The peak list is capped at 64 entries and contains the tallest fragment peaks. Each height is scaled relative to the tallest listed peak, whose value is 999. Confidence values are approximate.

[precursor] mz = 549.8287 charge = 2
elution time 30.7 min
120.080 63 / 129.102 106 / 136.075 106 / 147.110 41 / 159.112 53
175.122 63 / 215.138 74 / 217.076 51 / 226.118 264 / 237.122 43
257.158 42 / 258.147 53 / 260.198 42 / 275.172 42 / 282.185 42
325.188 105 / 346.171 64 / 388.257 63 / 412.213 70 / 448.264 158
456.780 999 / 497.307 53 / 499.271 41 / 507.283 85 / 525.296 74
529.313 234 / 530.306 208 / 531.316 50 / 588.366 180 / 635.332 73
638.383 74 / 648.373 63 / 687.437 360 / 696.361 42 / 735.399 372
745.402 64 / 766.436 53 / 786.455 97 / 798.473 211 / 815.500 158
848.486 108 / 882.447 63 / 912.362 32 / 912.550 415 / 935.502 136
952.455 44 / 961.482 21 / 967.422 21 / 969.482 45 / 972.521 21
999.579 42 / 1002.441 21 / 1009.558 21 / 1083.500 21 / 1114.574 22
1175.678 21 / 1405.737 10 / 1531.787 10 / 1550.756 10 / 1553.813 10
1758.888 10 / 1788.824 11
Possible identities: {"VSPQVSLLQK": "99%"}
Mods: none
Chemical formula: C49H87N13O15
Calculated mass: 1097.6445 Da
Error: -1.5 ppm
Intensity explained: 58%
Cleavages seen: 8 of 9
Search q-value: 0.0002
Measured neutral mass: 1097.643 Da
Fragment assignments: 147.110 [y(1)] | 275.172 [y(2)] | 388.257 [y(3)] | 588.366 [y(5)] | 687.437 [y(6)] | 815.500 [y(7)] | 912.550 [y(8)] | 456.780 [y(8)^2] | 999.579 [y(9)] | 412.213 [b(4)] | 129.102 [y(1)-18] | 257.158 [y(2)-18] | 258.147 [y(2)-17] | 798.473 [y(7)-17] | 448.264 [y(8)-17^2] | 935.502 [b(9)-17] | 159.112 [a(2)] | 226.118 [PQ internal] | 325.188 [PQV internal] | 638.383 [PQVSLL internal]

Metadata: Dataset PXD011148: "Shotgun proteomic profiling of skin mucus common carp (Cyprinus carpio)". Source species: Cyprinus carpio. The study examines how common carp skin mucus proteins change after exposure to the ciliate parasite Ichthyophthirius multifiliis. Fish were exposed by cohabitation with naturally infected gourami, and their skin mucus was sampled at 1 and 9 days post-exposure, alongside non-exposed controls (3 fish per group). Sample conditions: material: skin mucus; treatment: Ichthyophthirius multifiliis exposure by cohabitation; time: 9 days post-exposure; group: exposed 9 days. Cleaved with trypsin. Instrument | TripleTOF 5600.